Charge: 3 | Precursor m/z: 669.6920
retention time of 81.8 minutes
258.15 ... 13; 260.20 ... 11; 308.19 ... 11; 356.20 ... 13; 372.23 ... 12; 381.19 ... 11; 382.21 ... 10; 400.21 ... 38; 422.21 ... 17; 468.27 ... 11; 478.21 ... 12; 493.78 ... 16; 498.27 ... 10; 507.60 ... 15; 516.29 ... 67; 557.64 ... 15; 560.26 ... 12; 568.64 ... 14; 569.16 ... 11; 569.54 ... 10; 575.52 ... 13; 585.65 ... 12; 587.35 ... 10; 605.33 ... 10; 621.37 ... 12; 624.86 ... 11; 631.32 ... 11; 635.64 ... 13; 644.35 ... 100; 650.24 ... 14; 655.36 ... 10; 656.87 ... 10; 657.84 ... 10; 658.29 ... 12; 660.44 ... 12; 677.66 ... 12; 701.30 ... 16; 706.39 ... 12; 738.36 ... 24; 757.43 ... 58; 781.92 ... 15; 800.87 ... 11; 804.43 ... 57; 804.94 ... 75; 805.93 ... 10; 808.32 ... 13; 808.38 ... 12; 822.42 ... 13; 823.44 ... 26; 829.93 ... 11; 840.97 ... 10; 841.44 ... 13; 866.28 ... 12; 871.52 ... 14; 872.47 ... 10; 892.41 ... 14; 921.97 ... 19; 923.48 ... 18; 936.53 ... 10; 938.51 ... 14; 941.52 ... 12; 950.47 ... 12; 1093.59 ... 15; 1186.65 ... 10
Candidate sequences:
- VASAAPPLDLSDLLQLNNR, 85%
Modified residues: none
Chemical formula: C87H147N25O29
Theoretical neutral mass: 2006.0797 Da
Share of listed intensity explained: 38%
Protein match: Inositol polyphosphate 5-phosphatase K (INPP5K, Q9BT40)
Protein positions: 23-41
Organism: Homo sapiens
Observed mass: 2006.054 Da
Cleavage: one end was not made by the enzyme
Order not fixed by the main ion series: V1-S3, P6-D9, L10-L13, L16-R19
Annotation:
516.29,y4
644.35,y5
757.43,y6
804.43,y14++
258.15,b3
400.21,b5
822.42,b9
382.21,b5-H2O
804.94,y14++ iso1

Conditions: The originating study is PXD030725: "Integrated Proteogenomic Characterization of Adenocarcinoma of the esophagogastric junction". The biological material was derived from Homo sapiens. Experimental condition: material: esophagogastric junction tissue. Proteins were subjected to digestion with trypsin. The peptides were measured on autoflex.